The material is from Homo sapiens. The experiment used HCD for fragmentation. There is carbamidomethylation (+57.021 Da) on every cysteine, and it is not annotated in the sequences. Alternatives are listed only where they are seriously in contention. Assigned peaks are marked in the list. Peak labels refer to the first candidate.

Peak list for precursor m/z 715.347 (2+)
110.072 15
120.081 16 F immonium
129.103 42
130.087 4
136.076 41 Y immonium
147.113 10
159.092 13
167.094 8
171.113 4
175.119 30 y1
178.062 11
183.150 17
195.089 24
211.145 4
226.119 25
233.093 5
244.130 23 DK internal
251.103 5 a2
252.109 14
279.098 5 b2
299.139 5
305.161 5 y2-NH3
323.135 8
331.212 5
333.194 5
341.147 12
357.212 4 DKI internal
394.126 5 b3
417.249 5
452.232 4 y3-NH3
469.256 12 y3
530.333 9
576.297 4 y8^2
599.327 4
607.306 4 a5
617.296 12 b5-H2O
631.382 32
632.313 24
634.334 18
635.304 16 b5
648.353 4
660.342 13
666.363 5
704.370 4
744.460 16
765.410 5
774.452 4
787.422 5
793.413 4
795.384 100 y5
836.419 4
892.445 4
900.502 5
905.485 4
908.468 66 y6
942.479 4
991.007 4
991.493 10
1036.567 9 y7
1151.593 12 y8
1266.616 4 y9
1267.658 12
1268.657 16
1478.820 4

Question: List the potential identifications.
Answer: YDDKIYYFFR
P(correct): 99%
Not ruled out: none close